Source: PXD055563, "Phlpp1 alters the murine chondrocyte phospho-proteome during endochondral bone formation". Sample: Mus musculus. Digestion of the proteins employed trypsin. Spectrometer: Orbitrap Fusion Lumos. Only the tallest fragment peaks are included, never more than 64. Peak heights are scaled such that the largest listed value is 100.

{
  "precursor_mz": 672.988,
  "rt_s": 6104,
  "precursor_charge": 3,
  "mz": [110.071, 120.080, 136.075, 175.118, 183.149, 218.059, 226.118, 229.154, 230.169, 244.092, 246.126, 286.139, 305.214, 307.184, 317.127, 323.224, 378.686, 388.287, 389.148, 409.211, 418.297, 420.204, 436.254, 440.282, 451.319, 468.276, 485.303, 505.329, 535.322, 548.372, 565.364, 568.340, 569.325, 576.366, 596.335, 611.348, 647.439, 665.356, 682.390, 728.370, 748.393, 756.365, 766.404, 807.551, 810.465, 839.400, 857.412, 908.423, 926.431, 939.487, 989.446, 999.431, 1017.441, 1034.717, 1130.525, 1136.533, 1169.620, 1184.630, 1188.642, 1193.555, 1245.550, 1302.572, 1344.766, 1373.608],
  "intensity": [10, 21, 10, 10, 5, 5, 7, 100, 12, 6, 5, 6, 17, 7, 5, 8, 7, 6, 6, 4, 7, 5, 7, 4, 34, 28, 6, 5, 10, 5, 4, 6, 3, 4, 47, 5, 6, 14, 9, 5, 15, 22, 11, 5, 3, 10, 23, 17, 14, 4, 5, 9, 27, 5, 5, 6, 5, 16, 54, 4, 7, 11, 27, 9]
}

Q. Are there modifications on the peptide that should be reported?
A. Yes, it carries a TMTpro tag on the N-terminus, carbamidomethylation on C3, carbamidomethylation on C5 and carbamidomethylation on C12.

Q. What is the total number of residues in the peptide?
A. 15 amino acid residues.

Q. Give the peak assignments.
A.
* 229.154 = y2
* 468.276 = b1
* 596.335 = b2
* 756.365 = b3
* 857.412 = b4
* 1017.441 = b5
* 1130.525 = b6
* 1245.550 = b7
* 1302.572 = b8
* 1373.608 = b9
* 839.400 = b4-18
* 999.431 = b5-18
* 440.282 = a1
* 568.340 = a2
* 728.370 = a3
* 989.446 = a5
* 218.059 = internal GC[+57.0215]
* 244.092 = internal DGA
* 286.139 = internal LDG
* 317.127 = internal VGC[+57.0215]
* 389.148 = internal C[+57.0215]LD
* 136.075 = Imm-Y
* 305.214 = tag ion

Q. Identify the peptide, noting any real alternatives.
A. [+304.2071]-YQC[+57.0215]TC[+57.0215]LDGAVGC[+57.0215]VPL (99%)

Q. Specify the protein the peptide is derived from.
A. CCN family member 2 (Ccn2, P29268), residues 121 to 135.